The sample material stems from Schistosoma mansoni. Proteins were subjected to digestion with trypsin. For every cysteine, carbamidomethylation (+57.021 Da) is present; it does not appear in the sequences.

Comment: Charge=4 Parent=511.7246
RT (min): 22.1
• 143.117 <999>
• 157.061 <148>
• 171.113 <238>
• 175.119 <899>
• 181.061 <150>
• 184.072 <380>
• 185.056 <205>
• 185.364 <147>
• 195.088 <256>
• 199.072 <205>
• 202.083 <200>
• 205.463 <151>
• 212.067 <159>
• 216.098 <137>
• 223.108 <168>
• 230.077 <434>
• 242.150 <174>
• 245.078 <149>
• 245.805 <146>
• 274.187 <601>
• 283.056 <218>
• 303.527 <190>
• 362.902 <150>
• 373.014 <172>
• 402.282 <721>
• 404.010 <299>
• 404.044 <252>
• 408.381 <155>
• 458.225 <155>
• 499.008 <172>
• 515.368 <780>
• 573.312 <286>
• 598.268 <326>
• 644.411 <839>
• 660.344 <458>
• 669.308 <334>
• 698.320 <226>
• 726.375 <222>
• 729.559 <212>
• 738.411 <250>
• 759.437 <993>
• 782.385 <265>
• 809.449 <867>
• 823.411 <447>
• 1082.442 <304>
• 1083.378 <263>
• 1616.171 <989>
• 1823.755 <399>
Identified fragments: y1 175.12, a2 202.08, b2-H2O 212.07, b2 230.08, y2 274.19, y3 402.28, y4 515.37, y5 644.41, y6 759.44
Best candidate: NDSQNGHCDEQDEIKVR (prob. 90%)
Mods: only the fixed ones
Theoretical neutral mass: 2042.8712 Da
Precursor error: -0.9 ppm
Bonds covered: 7 of 16
Source protein: Putative p30 dbc protein (G4VSY1)
Location: 596-612
Species: Schistosoma mansoni
Observed mass: 2042.869 Da
Order not shown by the fragments: N1-D2, S3-Q11